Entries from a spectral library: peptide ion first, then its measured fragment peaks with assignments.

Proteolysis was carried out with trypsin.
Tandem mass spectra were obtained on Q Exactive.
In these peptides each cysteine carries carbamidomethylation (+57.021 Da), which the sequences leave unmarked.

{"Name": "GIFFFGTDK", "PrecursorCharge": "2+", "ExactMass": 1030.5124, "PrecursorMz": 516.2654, "ms2": [[103.074,9],[120.081,100,"imm(F)"],[129.103,11,"y1-H2O+"],[130.086,6,"y1-NH3+"],[133.086,4],[136.076,5],[143.118,54,"a2+"],[147.102,2],[147.113,9,"y1+"],[171.048,1],[171.113,10,"b2+"],[194.717,2],[226.118,3],[233.000,2],[256.093,2],[262.141,11,"y2+"],[267.150,21,"internal-FF-CO"],[295.144,10,"internal-FF"],[363.188,4,"y3+"],[402.201,4,"y4-H2O+"],[420.209,14,"y4+"],[421.170,2,"internal-FGTD"],[442.573,4],[453.221,2],[467.229,2],[567.277,18,"y5+"],[631.869,2],[646.008,2],[714.353,6],[861.406,6]]}
Confidence: confident

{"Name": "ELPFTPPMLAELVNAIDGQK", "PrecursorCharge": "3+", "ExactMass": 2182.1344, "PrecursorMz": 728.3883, "ms2": [[102.056,28,"a1+"],[104.054,12,"imm(M)"],[129.103,25,"y1-H2O+"],[130.087,12,"y1-NH3+"],[147.113,28,"y1+"],[185.129,11,"internal-LA"],[185.165,10],[186.088,25,"internal-NA"],[197.129,19],[201.087,34,"internal-AE"],[215.139,90,"a2+"],[217.134,40,"internal-PF-CO"],[229.100,11,"internal-PM"],[243.134,19,"b2+"],[245.129,37,"internal-PF"],[285.156,21,"internal-VNA"],[314.172,17,"internal-LAE"],[326.153,35,"internal-PPM"],[328.167,20,"internal-PFT-H2O"],[332.194,73,"y3+"],[346.177,38,"internal-PFT"],[411.242,13],[439.240,32,"internal-PPML"],[447.220,60,"y4+"],[510.275,31,"internal-PPMLA"],[540.284,11,"internal-PFTPP"],[560.306,34,"y5+"],[570.293,11,"b5-H2O+"],[631.343,36,"y6+"],[639.319,55,"internal-PPMLAE"],[671.325,51,"internal-PFTPPM"],[745.385,100,"y7+"],[752.402,10],[784.409,52],[844.453,56,"y8+"],[855.438,45],[957.535,22,"y9+"],[984.487,27],[1086.566,19],[1595.850,30,"y15+"]]}
Confidence: confident

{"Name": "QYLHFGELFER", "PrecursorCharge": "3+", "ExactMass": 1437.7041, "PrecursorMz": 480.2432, "ms2": [[102.055,14,"imm(E)"],[110.072,74,"imm(H)"],[116.071,3],[120.081,100,"imm(F)"],[129.103,12],[130.050,2],[130.087,3],[136.076,16,"imm(Y)"],[166.062,3],[175.119,39,"y1+"],[223.156,4,"internal-LH-CO"],[233.164,3],[234.124,4],[246.123,12],[247.107,12],[248.636,14],[251.150,8,"internal-LH"],[257.138,6,"internal-HF-CO"],[262.633,4,"b4-H2O++"],[269.125,6],[274.118,12,"b2-H2O+"],[277.117,6,"internal-FE"],[285.135,4,"internal-HF"],[287.134,3,"y2-NH3+"],[300.155,3,"internal-GEL"],[304.161,15,"y2+"],[387.202,11,"b3-H2O+"],[434.201,4,"y3-NH3+"],[443.840,3],[451.230,34,"y3+"],[497.250,14],[524.260,6,"b4-H2O+"],[525.245,21,"b4-NH3+"],[564.317,18,"y4+"],[672.311,4,"b5-NH3+"],[729.332,6,"b6-NH3+"],[750.380,20,"y6+"],[879.445,3,"y7-H2O+"],[897.442,22,"y7+"],[1394.142,3]]}
Confidence: confident